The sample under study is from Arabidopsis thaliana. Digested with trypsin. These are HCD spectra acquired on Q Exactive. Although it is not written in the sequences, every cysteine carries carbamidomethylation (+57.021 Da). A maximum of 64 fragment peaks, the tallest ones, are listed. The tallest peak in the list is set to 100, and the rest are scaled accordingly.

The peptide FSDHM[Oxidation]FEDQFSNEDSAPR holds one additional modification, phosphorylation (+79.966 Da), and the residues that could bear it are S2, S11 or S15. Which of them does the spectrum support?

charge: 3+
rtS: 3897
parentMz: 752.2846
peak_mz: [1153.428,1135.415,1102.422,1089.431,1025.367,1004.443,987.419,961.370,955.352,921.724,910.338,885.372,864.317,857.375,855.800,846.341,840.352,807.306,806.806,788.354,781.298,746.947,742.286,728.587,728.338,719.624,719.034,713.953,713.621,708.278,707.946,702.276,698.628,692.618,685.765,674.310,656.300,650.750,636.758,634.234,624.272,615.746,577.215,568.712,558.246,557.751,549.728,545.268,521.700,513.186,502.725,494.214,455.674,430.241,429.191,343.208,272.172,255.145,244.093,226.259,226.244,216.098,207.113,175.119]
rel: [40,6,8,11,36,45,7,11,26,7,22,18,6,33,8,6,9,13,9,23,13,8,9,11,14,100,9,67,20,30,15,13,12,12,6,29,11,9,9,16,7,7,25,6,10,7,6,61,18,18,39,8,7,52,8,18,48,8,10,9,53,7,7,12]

S11 accounts for y4 at 430.241, y5 at 545.268 and y6 at 674.310, which S15 cannot do. Looking at y8 at 955.352, b8 at 1025.367 and b9 at 1153.428, the match is with S11, not with S2. The modification sits at S11, so the peptide is FSDHM[Oxidation]FEDQFS[Phospho]NEDSAPR.

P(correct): 99%
What each peak is: {"175.119": "y1", "272.172": "y2", "343.208": "y3", "430.241": "y4", "545.268": "y5", "674.310": "y6", "788.354": "y7", "955.352": "y8", "1102.422": "y9", "615.746": "y10^2", "634.234": "b5", "781.298": "b6", "910.338": "b7", "455.674": "b7^2", "1025.367": "b8", "513.186": "b8^2", "1153.428": "b9", "577.215": "b9^2", "650.750": "b10^2", "855.800": "b13^2", "255.145": "y2-NH3", "656.300": "y6-H2O", "857.375": "y8-H3PO4", "429.191": "y8-H3PO4^2", "1004.443": "y9-H3PO4", "502.725": "y9-H3PO4^2", "624.272": "y11-H3PO4^2", "846.341": "b7-CH4SO", "961.370": "b8-CH4SO", "1089.431": "b9-CH4SO", "1135.415": "b9-H2O", "742.286": "b12-H3PO4^2", "806.806": "b13-H3PO4^2", "864.317": "b14-H3PO4^2", "207.113": "a2", "719.624": "prec-H3PO4^3", "216.098": "int DQ-CO", "244.093": "int DQ", "807.306": "b13-H3PO4^2 13C"}